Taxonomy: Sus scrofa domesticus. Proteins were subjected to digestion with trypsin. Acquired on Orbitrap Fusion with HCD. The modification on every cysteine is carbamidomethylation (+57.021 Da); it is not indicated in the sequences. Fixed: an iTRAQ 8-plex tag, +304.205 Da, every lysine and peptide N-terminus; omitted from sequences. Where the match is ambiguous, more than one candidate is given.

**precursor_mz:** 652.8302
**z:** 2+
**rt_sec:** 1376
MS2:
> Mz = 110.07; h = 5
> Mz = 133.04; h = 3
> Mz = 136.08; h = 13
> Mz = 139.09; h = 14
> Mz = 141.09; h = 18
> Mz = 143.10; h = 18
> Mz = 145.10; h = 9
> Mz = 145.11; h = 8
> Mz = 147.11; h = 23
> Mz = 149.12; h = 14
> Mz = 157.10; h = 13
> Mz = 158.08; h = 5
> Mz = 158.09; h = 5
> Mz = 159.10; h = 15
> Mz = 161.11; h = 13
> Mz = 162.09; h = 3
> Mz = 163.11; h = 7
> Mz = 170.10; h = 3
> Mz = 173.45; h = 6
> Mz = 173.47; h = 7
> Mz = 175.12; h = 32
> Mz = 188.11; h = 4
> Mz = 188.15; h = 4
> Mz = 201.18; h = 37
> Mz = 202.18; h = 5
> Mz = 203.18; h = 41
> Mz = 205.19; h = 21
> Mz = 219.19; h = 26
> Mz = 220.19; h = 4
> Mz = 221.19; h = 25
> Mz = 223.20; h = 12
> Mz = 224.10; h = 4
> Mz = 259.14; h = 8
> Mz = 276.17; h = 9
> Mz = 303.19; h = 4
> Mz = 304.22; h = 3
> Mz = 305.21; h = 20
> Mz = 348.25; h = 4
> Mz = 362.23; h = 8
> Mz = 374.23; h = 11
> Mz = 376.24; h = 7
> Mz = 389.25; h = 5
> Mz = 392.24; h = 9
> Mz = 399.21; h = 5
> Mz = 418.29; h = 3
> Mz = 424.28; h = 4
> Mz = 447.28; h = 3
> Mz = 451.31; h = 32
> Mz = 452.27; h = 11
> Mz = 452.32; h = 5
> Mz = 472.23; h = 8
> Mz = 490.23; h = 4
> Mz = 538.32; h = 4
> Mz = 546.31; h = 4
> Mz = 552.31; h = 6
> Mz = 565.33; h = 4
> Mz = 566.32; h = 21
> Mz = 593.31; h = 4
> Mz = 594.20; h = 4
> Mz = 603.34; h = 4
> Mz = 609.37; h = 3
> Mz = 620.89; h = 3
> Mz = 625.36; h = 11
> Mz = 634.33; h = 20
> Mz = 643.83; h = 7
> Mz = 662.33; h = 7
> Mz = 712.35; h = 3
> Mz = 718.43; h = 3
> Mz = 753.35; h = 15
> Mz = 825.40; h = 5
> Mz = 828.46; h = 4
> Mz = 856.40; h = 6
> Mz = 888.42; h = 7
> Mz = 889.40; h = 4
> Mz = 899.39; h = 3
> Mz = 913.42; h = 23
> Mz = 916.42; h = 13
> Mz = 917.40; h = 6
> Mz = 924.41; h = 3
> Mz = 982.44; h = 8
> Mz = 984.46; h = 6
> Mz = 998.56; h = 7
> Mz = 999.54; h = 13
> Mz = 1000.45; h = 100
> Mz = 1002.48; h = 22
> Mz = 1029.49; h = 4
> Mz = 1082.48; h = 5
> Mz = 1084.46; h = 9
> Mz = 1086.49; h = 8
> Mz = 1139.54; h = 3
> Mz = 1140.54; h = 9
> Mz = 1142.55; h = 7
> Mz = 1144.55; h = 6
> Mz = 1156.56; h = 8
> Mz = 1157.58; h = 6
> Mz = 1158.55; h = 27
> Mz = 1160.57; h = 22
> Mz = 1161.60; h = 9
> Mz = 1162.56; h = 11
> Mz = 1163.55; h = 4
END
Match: SGGSCYITR
ID confidence: high
Mods: only the fixed ones | Formula: C47[13C]7H89N16[15N]O18S | Explained intensity: 15% | Bonds covered: 7 of 8 | Observed mass: 1303.646 Da | Peptide ends: one end was not made by the enzyme | Residues whose order the peaks leave open: G3-S4
Peak annotations:
- 133.04: imm C(cam)
- 136.08: imm Y
- 158.09: y1-NH3
- 175.12: y1
- 259.14: y2-NH3
- 276.17: y2
- 389.25: y3
- 392.24: b1
- 552.31: y4
- 712.35: y5
- 753.35: b5
- 856.40: y7
- 888.42: a6
- 913.42: y8
- 916.42: b6
- 1029.49: b7